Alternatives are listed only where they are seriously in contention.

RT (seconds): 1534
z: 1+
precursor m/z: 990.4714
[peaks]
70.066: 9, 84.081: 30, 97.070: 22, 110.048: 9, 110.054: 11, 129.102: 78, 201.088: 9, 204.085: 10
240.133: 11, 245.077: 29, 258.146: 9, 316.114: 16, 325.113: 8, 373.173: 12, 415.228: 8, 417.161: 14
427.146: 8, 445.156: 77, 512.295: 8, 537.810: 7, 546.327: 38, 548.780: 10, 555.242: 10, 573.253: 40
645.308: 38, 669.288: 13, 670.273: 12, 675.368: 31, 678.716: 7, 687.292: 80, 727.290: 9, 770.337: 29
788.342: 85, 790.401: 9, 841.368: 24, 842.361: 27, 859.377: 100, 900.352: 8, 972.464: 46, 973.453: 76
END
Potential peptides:
1. AEDEKNTAL (0.99)
Calculated monoisotopic mass: 989.4666 Da
Backbone bonds with an ion: 7 of 8
Ions assigned: immonium K-NH3 = 84.081, b2+ = 201.088, internal EK-H2O = 240.133, internal ED = 245.077, internal EK = 258.146, b3+ = 316.114, internal DEK = 373.173, internal KNTA = 415.228, a4+ = 417.161, b4-H2O+ = 427.146, b4+ = 445.156, y5+ = 546.327, b5-H2O+ = 555.242, b5+ = 573.253, b6-H2O+ = 669.288, b6-NH3+ = 670.273, y6+ = 675.368, b6+ = 687.292, b7-H2O+ = 770.337, b7+ = 788.342, y7+ = 790.401, b8-H2O+ = 841.368, b8-NH3+ = 842.361, b8+ = 859.377, parent-H2O+ = 972.464, parent-NH3+ = 973.453

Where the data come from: The sample derives from Homo sapiens. No protease digestion was performed before the peptides were measured. Instrument: Q Exactive; fragmentation: HCD.